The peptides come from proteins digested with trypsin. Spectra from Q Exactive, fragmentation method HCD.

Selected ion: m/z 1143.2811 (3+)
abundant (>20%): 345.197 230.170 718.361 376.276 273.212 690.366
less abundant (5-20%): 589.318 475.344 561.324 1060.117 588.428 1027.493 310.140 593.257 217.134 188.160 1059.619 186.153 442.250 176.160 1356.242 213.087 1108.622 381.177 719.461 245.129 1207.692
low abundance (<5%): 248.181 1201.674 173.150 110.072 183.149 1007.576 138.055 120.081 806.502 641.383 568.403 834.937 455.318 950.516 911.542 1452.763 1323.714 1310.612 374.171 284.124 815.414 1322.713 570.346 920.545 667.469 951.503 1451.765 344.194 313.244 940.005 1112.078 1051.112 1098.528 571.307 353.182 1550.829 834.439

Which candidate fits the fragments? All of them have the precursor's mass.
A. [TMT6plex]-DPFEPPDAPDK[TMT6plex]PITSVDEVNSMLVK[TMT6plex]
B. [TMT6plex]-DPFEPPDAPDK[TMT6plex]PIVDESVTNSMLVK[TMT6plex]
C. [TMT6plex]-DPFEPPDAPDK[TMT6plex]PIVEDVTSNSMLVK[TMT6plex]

Candidate C: [TMT6plex]-DPFEPPDAPDK[TMT6plex]PIVEDVTSNSMLVK[TMT6plex]. Count of matched b and y ions: 17 for A, 19 for B and 21 for C.

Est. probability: 99%
Fragment annotation: 120.081 Imm-F, 213.087 int. PD, 217.134 int. PF-CO, 230.170 intact tag, 245.129 int. PF, 284.124 int. PDA, 310.140 int. PPD, 345.197 b_1, 374.171 int. PFE, 376.276 y_1, 381.177 int. PPDA, 442.250 b_2, 455.318 int. K[TMT6plex]P, 475.344 y_2, 561.324 a_3, 568.403 int. K[TMT6plex]PI, 570.346 int. PDK[TMT6plex], 571.307 b_3-H2O, 588.428 y_3, 589.318 b_3, 593.257 int. PPDAPD, 641.383 int. APDK[TMT6plex], 667.469 int. K[TMT6plex]PIV, 690.366 a_4, 718.361 b_4, 806.502 y_5, 815.414 b_5, 834.439 b_11^2+, 834.937 b_11^2+ 13C, 920.545 y_6, 1007.576 y_7, 1027.493 b_7, 1051.112 y_15-NH3^2+, 1059.619 y_15^2+, 1060.117 y_15^2+ 13C, 1098.528 b_8, 1108.622 y_8, 1207.692 y_9, 1310.612 b_10, 1322.713 y_10, 1323.714 y_10 13C, 1451.765 y_11, 1452.763 y_11 13C, 1550.829 y_12